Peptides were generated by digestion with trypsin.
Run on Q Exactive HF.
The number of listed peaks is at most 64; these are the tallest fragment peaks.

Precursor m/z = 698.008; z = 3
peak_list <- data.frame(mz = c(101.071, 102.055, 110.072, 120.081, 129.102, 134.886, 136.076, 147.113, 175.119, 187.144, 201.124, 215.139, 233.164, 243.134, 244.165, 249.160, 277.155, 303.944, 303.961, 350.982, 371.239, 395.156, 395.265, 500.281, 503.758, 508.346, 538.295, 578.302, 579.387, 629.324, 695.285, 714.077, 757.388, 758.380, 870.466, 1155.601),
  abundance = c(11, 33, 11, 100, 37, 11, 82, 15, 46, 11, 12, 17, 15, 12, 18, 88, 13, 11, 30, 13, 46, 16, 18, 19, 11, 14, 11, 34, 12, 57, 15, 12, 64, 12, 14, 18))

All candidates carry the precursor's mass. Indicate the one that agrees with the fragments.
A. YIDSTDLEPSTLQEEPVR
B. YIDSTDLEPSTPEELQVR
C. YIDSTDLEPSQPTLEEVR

(A)

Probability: 99%
Identified fragments: immonium Q at 101.071, immonium E at 102.055, immonium Y at 136.076, y1 at 175.119, TL-28 internal at 187.144, TL internal at 215.139, LE internal at 243.134, a2 at 249.160, b2 at 277.155, y3 at 371.239, y4 at 500.281, y10^2+ at 578.302, y5 at 629.324, b6 at 695.285, y6 at 757.388, y7 at 870.466, y10 at 1155.601